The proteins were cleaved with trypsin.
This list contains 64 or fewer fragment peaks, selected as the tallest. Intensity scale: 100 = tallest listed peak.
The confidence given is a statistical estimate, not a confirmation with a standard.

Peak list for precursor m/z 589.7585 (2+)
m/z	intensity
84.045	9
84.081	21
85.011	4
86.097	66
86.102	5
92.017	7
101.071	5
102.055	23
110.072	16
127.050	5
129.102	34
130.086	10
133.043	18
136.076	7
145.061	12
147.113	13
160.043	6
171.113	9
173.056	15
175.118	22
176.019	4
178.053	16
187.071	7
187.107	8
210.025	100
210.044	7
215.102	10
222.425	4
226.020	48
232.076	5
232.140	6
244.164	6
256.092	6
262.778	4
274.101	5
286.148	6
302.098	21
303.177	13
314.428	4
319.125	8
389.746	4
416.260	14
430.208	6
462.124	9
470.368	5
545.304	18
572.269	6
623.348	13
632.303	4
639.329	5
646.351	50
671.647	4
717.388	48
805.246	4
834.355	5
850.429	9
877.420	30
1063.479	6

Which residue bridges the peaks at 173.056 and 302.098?
The interval measures 129.042 and matches glutamate (E), residue mass 129.043.

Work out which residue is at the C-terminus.
Residue: arginine (R).

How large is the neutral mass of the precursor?
Multiplying (m/z − 1.00728) by 2 gives a neutral mass of 1177.502 Da.

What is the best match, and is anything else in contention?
{"N[+0.9840]GEC[+57.0215]ATELQR": "99%"}

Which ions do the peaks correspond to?
y1 175.118, y2 303.177, y3 416.260, y4 545.304, y5 646.351, y6 717.388, y7 877.420, y9 1063.479, b2 173.056, b3 302.098, b4 462.124, y2-17 286.148, y7-18^2 430.208, a2 145.061, a3 274.101, GE internal 187.071, C[+57.0215]A internal 232.076, immonium E-18 84.045, immonium L/I 86.097, immonium Q 101.071, immonium E 102.055, immonium C(cam) 133.043

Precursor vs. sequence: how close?
Against the calculated m/z of 589.7590, the error is -0.8 ppm.

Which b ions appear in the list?
b2, b3 and b4.

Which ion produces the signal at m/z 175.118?
The signal at m/z 175.118 is annotated y1: the last residue (R), charge 1+.

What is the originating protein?
GDSL esterase/lipase At5g33370 (At5g33370, Q8LB81), residues 236 to 245 (not unique: other genes encoding it, 2).